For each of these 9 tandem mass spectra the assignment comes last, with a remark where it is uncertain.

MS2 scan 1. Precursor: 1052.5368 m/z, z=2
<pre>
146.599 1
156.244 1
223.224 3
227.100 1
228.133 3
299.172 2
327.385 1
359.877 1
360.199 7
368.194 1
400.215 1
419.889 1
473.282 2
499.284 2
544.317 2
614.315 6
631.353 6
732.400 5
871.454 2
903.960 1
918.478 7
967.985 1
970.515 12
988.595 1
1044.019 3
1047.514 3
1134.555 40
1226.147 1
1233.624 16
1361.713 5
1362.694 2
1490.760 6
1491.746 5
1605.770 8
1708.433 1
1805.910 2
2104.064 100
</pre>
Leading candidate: VAGASLDEKVSEWTSALGAGR
Reliability: almost certain
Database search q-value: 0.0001; Source protein: Uncharacterized protein (NVIE_012360, A0A060HFU1)
Fragment ions: b3+ (228.133); b4+ (299.172); y4+ (360.199); b5-H2O+ (368.194); y5+ (473.282); b6+ (499.284); y6+ (544.317); b7+ (614.315); y7+ (631.353); y8+ (732.400); b9+ (871.454); y9+ (918.478); b10+ (970.515); p-NH3++ (1044.019); y10+ (1047.514); y11+ (1134.555); y12+ (1233.624); y13+ (1361.713); y14+ (1490.760); y15+ (1605.770); y17+ (1805.910); p+ (2104.064)

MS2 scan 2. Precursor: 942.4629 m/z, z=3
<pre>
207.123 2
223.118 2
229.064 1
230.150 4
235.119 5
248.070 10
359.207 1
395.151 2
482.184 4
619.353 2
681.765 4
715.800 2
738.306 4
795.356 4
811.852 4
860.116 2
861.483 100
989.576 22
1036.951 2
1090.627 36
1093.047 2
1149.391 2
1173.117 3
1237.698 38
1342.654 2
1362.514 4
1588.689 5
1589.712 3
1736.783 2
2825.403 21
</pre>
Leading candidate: SC(+57.02)PHC(+57.02)GKEQYDLIFTKPTIFVER
Reliability: highly likely
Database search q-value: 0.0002; Source protein: Multifunctional fusion protein (rpoA, A0A060HJ87)
Fragment ions: int PH-CO (207.123); int TK (230.150); int PH (235.119); b2+ (248.070); int C(+57.02)PH (395.151); b4+ (482.184); y10++ (619.353); b11++ (681.765); b12++ (738.306); y7+ (861.483); y8+ (989.576); y9+ (1090.627); y10+ (1237.698); b11+ (1362.514); b13+ (1588.689)

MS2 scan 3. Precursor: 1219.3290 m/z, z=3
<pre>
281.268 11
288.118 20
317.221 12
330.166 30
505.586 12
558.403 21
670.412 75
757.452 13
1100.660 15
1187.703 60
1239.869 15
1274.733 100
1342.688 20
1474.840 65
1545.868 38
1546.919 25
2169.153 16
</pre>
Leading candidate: ITDLKVSLANNGDQQLSDVVASISSTAEQIKILGK
Reliability: highly likely
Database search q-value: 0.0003; Source protein: CARDB domain-containing protein (NVIE_028570, A0A060HUM0)
Fragment ions: y3+ (317.221); b3+ (330.166); y5+ (558.403); b6+ (670.412); b7+ (757.452); y10+ (1100.660); y11+ (1187.703); y12+ (1274.733); y14+ (1474.840); y15+ (1545.868)

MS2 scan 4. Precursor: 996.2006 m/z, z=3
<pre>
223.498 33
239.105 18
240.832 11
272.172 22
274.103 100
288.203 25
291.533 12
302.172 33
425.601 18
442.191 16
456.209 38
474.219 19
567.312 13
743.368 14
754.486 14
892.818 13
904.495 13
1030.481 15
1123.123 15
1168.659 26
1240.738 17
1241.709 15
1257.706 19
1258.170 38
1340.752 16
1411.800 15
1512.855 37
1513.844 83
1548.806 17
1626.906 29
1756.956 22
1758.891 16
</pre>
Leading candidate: SLTGDPATTTITAMITATADGELKIQLPR
Reliability: highly likely
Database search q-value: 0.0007; Source protein: PEFG-CTERM sorting domain-containing protein (NVIE_013530, A0A060HPV9)
Fragment ions: y2+ (272.172); int TGD (274.103); b3+ (302.172); b5-H2O+ (456.209); b5+ (474.219); b8+ (743.368); y6+ (754.486); y10+ (1168.659); y12+ (1340.752); y13+ (1411.800); y14+ (1512.855); y16+ (1756.956)

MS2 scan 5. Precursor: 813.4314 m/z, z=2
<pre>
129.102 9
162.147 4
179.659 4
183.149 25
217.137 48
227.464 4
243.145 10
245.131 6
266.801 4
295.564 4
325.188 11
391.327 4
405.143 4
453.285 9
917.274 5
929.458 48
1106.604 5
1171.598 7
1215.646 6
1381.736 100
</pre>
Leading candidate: MIPINKPQLGEEEK
Reliability: about even
Fragment ions: y1-H2O+ (129.102); a2+ (217.137); int NK (243.145); b2+ (245.131); int PIN (325.188); int PINK (453.285); y8+ (929.458); y10+ (1171.598); y12+ (1381.736)

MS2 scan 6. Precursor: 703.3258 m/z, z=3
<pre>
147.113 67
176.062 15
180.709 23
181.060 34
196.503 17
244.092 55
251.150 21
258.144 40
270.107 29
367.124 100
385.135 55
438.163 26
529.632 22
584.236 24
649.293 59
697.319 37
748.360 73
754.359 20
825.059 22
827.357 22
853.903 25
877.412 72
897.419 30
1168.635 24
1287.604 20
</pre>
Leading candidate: QDASAELEQMKEVGANMEK
Reliability: highly likely
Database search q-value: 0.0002; Source protein: Serine--tRNA ligase (serS, A0A060HD38)
Fragment ions: y1+ (147.113); b2+ (244.092); y2-H2O+ (258.144); b4-NH3+ (385.135); b6-H2O+ (584.236); y6+ (649.293); y12++ (697.319); y7+ (748.360); y15++ (853.903); y8+ (877.412); y16++ (897.419)

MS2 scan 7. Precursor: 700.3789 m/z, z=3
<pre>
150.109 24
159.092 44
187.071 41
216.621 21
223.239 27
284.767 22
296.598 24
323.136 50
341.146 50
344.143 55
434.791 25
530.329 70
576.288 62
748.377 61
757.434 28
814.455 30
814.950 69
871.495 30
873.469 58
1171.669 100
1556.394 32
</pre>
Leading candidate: EGATLDDILGLKVEDLLER
Reliability: highly likely
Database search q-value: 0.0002; Source protein: Small ribosomal subunit protein uS4 (rps4p, A0A060HHK3)
Fragment ions: b2+ (187.071); b4-H2O+ (341.146); int LDD (344.143); y4+ (530.329); y14++ (814.455); y7+ (873.469); y10+ (1171.669)

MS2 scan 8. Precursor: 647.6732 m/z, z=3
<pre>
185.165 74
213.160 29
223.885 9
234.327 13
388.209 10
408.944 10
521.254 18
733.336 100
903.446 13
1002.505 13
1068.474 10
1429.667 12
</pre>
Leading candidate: IVAMHHHLVGIPDTGTDK
Reliability: highly likely
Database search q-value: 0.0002; Source protein: Putative metallophosphoesterase (NVIE_028520, A0A060HUL4)
Fragment ions: a2+ (185.165); b2+ (213.160); int HHL (388.209); y5+ (521.254); y7+ (733.336); y9+ (903.446); y10+ (1002.505)

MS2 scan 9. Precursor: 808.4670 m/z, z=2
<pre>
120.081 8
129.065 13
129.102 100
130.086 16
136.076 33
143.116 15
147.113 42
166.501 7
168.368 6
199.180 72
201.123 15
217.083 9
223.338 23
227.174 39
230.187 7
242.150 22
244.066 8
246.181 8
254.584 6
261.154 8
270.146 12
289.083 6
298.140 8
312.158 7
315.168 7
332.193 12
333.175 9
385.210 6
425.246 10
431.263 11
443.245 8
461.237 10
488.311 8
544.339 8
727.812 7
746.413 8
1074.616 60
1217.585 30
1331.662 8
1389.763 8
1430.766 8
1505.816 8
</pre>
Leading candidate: IIDTVATSTAVLVANK
Reliability: almost certain
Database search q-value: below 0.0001; Source protein: ATP phosphoribosyltransferase (hisG, A0A060HMB2)
Fragment ions: y1-H2O+ (129.102); y1-NH3+ (130.086); y1+ (147.113); a2+ (199.180); int TV (201.123); int DT (217.083); b2+ (227.174); y2+ (261.154); y3-NH3+ (315.168); y3+ (332.193); b4-H2O+ (425.246); y4+ (431.263); b4+ (443.245); y5+ (544.339); y11+ (1074.616); y14+ (1389.763)

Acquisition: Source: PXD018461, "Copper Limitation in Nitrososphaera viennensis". Biological source: Nitrososphaera viennensis EN76. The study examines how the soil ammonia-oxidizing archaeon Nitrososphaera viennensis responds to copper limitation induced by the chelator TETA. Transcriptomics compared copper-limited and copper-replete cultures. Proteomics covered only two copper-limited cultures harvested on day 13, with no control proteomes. Biomass filtered, bead-beating lysis, TRIzol protein extraction, methanol/acetone wash, in-solution Lys-C/trypsin digestion, desalting; 0.5 µg peptides on EASY-Spray C18, label-free DDA HCD on Q Exactive Plus. Protease for the digest: trypsin. For these measurements the instrument was Q Exactive Plus. Multiply charged fragments may be listed at their singly charged m/z, since the data were charge-deconvoluted.